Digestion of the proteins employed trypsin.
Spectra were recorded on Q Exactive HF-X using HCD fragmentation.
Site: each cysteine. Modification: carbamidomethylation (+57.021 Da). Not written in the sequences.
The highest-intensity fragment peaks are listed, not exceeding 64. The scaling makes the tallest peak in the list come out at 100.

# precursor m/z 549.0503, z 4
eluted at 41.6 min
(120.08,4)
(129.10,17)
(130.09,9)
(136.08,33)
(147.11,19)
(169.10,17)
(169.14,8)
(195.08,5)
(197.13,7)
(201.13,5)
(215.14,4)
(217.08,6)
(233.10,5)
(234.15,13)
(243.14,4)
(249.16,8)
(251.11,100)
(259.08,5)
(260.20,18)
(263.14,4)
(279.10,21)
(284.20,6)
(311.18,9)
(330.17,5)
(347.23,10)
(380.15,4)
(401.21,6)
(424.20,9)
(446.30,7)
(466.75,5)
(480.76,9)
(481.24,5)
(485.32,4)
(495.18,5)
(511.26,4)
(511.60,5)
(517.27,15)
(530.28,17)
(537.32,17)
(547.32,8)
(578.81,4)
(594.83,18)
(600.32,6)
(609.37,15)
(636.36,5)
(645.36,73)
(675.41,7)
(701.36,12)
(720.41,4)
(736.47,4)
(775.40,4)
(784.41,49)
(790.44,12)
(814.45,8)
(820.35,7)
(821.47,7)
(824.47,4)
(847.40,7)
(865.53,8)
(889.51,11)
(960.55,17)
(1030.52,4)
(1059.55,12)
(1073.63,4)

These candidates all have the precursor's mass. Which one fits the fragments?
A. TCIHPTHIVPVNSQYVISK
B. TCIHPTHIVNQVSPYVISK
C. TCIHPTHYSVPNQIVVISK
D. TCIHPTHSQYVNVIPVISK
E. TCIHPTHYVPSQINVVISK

Final answer: A, TCIHPTHIVPVNSQYVISK.

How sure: 0.98
Fragment matches:
* 147.11 = y1
* 234.15 = y2
* 347.23 = y3
* 446.30 = y4
* 609.37 = y5
* 824.47 = y7
* 847.40 = b7
* 424.20 = b7²⁺
* 1059.55 = b9
* 530.28 = b9²⁺
* 578.81 = b10²⁺
* 129.10 = y1-H2O
* 130.09 = y1-NH3
* 215.14 = y4-NH3²⁺
* 720.41 = y6-NH3
* 311.18 = int(PVN)
* 136.08 = Imm-Y